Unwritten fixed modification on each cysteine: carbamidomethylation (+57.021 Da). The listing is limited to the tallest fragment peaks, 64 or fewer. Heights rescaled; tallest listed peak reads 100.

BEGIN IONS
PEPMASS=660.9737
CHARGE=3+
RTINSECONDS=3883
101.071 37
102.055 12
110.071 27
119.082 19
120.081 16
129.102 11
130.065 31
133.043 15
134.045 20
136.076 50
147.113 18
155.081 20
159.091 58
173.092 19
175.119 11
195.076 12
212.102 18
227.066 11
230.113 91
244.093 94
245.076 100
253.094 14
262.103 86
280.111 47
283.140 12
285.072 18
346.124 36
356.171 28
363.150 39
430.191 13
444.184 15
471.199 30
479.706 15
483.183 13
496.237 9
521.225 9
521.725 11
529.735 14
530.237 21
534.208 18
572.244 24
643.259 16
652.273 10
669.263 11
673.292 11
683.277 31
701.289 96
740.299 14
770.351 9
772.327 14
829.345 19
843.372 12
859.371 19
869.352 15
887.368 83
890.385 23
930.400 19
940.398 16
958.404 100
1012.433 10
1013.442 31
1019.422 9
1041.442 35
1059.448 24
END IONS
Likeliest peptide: ILAEETAAYEGNENEAEK [60%]
Observed mass: 1979.899 Da
Interpreted peaks: y1 147.113, y8 890.385, y9 1019.422, y1-H2O 129.102, y16-NH3^2 869.352, imm(E) 102.055, imm(Y) 136.076

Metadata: Peptides were generated by digestion with trypsin. Fragmentation mode: HCD.